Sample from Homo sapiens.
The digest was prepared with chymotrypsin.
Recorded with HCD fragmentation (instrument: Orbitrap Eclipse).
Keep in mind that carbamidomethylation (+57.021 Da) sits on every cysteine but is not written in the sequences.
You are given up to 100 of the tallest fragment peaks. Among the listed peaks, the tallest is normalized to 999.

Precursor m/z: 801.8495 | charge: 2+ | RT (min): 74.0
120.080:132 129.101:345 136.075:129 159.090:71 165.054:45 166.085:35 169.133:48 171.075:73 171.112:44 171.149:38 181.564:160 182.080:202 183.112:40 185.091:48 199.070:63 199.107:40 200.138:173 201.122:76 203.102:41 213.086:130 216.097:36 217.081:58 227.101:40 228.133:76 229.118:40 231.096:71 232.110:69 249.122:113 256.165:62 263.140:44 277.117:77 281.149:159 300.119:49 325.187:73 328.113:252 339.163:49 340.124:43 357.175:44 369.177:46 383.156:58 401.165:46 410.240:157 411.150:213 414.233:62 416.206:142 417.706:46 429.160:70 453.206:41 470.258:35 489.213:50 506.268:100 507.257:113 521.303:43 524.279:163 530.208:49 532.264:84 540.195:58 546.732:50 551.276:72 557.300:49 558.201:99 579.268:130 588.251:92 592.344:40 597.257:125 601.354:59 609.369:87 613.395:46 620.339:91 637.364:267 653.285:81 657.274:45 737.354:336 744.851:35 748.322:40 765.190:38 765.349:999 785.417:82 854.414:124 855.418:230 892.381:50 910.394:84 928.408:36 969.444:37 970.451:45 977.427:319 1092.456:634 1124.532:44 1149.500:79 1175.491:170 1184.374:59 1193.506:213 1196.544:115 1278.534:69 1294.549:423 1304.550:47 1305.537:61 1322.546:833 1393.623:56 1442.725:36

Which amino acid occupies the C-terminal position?
Tyrosine (Y).

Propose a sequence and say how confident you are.
CVRYWPDDTEVY (99%)

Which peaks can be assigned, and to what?
136.075 imm. Y, 159.090 imm. W, 182.080 y1, 232.110 a2, 263.140 y2-H2O, 281.149 y2, 328.113 PDD internal, 416.206 b3, 429.160 PDDT internal, 489.213 b7++, 546.732 b8++, 551.276 a4, 558.201 PDDTE internal, 579.268 b4, 588.251 b9-H2O++, 597.257 b9++, 657.274 PDDTEV internal, 737.354 a5, 748.322 b5-NH3, 765.349 b5, 977.427 b7, 1092.456 b8, 1175.491 b9-H2O, 1193.506 b9, 1294.549 a10, 1304.550 b10-H2O, 1322.546 b10

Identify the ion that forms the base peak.
The identity of the m/z 765.349 peak is b5: the first 5 residues (CVRYW), charge 1+.

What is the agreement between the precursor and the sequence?
Calculated m/z 801.8483 implies an error of +1.5 ppm.

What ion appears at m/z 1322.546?
It is b10 at m/z 1322.546: the first 10 residues (CVRYWPDDTE), charge 1+.

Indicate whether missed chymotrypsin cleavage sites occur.
1 altogether: after Y4.